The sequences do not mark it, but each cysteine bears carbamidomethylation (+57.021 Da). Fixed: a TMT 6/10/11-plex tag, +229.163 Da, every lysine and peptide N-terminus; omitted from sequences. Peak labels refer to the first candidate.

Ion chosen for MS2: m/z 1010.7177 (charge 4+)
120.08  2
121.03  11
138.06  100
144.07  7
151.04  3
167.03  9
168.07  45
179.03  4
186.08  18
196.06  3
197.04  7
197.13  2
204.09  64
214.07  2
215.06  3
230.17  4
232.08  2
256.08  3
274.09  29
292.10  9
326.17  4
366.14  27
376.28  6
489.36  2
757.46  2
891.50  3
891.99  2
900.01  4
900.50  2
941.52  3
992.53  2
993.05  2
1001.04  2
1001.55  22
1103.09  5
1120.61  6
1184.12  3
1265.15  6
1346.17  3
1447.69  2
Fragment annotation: 120.08 immonium F | 138.06 oxonium HexNAc fragment | 144.07 oxonium HexNAc fragment | 168.07 oxonium HexNAc-2H2O | 186.08 oxonium HexNAc-H2O | 204.09 oxonium HexNAc | 230.17 whole tag | 366.14 oxonium HexHexNAc | 376.28 y_1 | 489.36 y_2 | 900.01 Y0^2 | 1001.55 Y1^2 | 1103.09 Y2^2 | 1184.12 Y3^2 | 1265.15 Y4^2 | 1346.17 Y5^2
ID: NTNFNFTELLK, glycosylated (about 2239 Da of glycan, composition uncertain), taking the precursor as the M+2 isotope peak
Assignment confidence: 90%
Measured neutral mass: 4038.842 Da

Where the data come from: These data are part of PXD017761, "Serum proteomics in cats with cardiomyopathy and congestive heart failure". Sample organism: Felis catus. Experimental condition: material: serum. Digestion was done with trypsin. The mass spectrometer was Q Exactive.